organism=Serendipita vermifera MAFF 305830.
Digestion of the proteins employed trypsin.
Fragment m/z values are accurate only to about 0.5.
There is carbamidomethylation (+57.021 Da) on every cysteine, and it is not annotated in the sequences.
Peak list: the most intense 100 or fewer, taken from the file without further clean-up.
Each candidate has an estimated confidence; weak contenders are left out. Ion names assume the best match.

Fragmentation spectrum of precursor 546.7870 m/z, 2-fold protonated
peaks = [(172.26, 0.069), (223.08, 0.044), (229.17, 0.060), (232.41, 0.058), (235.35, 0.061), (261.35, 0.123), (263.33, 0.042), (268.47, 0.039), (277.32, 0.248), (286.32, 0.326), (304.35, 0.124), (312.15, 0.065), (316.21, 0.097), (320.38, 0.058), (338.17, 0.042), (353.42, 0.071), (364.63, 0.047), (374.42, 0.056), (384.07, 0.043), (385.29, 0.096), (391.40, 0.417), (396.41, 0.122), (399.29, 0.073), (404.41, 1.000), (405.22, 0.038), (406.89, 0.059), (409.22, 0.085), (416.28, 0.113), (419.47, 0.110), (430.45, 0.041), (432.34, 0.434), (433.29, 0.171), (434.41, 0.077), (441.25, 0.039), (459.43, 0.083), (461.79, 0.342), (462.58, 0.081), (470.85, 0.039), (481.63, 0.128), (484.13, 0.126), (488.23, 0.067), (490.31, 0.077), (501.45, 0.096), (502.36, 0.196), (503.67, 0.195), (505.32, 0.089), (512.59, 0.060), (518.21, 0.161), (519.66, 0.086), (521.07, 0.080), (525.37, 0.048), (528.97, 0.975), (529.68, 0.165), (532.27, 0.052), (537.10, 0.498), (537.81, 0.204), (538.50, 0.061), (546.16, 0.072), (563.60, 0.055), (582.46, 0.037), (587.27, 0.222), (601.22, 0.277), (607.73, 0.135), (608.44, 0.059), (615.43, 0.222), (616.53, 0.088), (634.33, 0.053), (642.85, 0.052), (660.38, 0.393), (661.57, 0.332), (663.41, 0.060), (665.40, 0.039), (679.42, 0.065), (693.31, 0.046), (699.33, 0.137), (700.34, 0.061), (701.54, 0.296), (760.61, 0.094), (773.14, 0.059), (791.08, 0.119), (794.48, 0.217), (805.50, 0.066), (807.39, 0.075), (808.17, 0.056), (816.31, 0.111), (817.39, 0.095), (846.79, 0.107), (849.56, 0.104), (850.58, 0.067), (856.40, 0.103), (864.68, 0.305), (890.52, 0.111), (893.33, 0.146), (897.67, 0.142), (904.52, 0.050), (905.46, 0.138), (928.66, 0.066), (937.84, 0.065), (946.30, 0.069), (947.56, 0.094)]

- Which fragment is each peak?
  432.34: y3 | 660.38: y5 | 807.39: y6 | 404.41: y6++ | 461.79: y7++ | 286.32: b3 | 904.52: y7-H2O | 905.46: y7-NH3 | 928.66: b8-H2O | 537.81: precursor-H2O++

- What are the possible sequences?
    GLDFIDREK, near certain

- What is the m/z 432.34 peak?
  The ion observed at m/z 432.34 is y3. It represents the last 3 residues (REK), charge 1+.